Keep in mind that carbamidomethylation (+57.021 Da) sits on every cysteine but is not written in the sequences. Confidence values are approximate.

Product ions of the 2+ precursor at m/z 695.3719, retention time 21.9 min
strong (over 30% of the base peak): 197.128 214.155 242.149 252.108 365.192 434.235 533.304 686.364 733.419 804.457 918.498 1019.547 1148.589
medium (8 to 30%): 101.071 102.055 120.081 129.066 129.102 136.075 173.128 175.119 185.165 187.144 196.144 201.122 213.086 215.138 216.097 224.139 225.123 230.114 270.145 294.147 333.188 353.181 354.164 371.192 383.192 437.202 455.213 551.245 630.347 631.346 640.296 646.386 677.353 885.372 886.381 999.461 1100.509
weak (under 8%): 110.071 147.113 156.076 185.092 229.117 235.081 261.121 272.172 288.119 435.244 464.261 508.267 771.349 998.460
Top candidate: QLETNASIVTGTR
Match confidence: confident
Mods: none
Mass error: +2.4 ppm
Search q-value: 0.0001
Observed mass: 1388.729 Da
Peak annotations: 686.364 is parent-H2O++, 214.155 is a2, 733.419 is y7, 1148.589 is y11, 533.304 is y5, 1019.547 is y10, 804.457 is y8, 434.235 is y4, 242.149 is b2, 918.498 is y9, 225.123 is b2-NH3, 224.139 is b2-H2O, 646.386 is y6, 371.192 is b3, 175.119 is y1, 640.296 is b6-NH3, 631.346 is y12++, 102.055 is Imm-E, 333.188 is y3, 353.181 is b3-H2O, 101.071 is a1, 354.164 is b3-NH3, 216.097 is TN internal, 455.213 is b4-NH3, 201.122 is SI internal, 173.128 is SI-CO internal

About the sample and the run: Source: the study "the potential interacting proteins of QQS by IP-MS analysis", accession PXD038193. Species sampled: Arabidopsis thaliana. The sample: material: anthers; time: flower stage 12-15; genotype: QQS overexpression (35S:QQS-GFP); extract: anti-GFP immunoprecipitation. Protease: trypsin. Fragmentation: HCD; instrument: LTQ.